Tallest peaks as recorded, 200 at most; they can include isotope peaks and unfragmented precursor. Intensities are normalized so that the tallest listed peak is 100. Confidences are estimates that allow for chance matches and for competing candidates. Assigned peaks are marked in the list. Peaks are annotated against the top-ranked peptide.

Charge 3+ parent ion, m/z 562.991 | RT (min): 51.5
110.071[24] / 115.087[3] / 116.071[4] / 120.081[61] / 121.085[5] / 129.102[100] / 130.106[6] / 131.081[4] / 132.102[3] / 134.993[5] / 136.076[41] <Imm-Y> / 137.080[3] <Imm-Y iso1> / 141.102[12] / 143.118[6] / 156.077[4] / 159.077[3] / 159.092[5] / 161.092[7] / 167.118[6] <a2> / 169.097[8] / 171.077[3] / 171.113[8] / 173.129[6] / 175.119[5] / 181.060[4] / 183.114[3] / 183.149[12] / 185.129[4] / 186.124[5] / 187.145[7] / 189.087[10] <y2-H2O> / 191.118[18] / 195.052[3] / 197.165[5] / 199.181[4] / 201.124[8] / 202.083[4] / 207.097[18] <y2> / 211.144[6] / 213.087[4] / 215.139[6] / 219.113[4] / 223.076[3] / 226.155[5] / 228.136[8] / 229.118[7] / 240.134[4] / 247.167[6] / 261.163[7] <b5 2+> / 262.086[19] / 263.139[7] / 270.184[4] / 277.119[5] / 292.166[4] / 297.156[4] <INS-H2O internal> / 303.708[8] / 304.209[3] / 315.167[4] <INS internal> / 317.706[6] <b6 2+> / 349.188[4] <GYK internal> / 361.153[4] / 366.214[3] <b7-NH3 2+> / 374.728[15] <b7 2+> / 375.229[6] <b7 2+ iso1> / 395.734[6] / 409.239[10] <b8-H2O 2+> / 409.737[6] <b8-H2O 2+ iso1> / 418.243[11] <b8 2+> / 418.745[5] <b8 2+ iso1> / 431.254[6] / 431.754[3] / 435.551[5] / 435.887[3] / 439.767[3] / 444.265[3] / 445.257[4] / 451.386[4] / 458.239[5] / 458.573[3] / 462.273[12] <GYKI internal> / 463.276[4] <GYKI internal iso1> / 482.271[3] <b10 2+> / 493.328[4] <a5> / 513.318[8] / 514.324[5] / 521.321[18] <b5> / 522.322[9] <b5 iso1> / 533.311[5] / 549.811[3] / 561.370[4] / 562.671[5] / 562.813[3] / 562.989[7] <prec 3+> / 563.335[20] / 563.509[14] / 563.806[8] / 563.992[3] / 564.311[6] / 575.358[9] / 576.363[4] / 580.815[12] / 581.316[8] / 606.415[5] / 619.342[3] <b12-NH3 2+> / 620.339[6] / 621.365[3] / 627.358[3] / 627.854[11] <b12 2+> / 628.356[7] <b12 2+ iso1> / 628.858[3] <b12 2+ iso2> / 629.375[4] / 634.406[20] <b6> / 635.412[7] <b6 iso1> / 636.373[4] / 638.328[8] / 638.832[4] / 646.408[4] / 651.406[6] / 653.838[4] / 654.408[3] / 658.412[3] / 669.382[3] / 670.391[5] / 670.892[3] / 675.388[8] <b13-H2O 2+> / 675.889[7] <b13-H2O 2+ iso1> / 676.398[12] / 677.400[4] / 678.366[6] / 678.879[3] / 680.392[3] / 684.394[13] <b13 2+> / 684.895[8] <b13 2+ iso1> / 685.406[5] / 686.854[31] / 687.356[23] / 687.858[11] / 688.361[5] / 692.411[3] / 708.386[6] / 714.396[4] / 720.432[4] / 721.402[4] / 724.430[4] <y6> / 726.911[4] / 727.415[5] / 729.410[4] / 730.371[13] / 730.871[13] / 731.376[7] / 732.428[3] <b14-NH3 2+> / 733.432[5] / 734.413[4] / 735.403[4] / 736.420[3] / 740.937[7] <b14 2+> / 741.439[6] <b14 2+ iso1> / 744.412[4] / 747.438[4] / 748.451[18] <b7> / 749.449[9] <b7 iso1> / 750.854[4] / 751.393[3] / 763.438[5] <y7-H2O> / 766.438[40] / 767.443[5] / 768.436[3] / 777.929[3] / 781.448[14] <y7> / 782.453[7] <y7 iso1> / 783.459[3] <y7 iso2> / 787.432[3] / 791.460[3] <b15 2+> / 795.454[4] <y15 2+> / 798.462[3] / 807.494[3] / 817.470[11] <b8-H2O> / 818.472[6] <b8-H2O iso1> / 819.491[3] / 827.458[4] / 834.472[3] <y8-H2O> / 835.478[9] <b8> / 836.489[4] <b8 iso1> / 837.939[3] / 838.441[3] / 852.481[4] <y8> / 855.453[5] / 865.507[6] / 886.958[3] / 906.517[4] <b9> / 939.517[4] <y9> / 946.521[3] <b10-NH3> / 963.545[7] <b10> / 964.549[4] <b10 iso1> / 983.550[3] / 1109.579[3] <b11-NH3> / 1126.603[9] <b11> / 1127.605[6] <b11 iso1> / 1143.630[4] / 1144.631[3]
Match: PPRAVINSAGYKILTS - 0.99
Modified residues: none
Theoretical neutral mass: 1685.9465 Da
Taxon: Homo sapiens
Observed mass: 1685.951 Da

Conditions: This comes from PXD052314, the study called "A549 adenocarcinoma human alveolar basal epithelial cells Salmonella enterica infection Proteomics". Species listed for the study: Escherichia coli and Homo sapiens. Sample conditions: strain: A549; material: cells. Protease digestion: not performed. MS/MS on Orbitrap Exploris 480, fragmentation by HCD.